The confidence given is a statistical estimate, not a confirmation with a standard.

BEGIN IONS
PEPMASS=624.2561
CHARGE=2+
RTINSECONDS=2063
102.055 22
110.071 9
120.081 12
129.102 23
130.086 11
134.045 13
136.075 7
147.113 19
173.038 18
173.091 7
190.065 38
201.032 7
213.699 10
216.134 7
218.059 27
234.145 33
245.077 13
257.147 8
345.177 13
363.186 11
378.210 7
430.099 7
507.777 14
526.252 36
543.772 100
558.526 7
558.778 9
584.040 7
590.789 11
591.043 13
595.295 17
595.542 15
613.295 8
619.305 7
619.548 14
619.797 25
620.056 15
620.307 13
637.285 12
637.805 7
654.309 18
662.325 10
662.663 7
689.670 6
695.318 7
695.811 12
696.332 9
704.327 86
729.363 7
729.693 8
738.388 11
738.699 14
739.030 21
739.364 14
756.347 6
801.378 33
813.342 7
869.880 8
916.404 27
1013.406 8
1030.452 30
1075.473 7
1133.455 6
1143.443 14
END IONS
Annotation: y1 +K = 147.113, y2 +S = 234.145, y3 +E = 363.186, y4 +Y = 526.252, y5 +Q = 654.309, y6 +F = 801.378, y7 +D = 916.404, y8 +N = 1030.452, y9 +C = 1133.455, b2 +NC = 218.059, y1-H2O = 129.102, y1-NH3 = 130.086, y2-H2O = 216.134, y3-H2O = 345.177, y5-NH3 = 637.285, b2-NH3 = 201.032, b4-NH3 = 430.099, a2 = 190.065, imm. E = 102.055, imm. F = 120.081, imm. Y = 136.075
Sequence: NCNDFQYESK (0.99)
Mods: none; Monoisotopic mass: 1246.4925 Da; Precursor mass error: +4.2 ppm; Matched intensity: 39%; Backbone bonds with an ion: 9 of 9; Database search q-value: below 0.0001; Protein match: 14-3-3 protein eta (Ywhah, P68510); Observed mass: 1246.498 Da

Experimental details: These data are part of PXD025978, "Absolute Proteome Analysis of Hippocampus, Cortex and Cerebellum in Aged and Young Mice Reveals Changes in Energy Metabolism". The sample comes from Mus musculus. The sample: strain: C57BL/10J; extract: SDS lysate, MED FASP LysC and trypsin digest. Digested with trypsin. Instrument and fragmentation method: Q Exactive HF, HCD.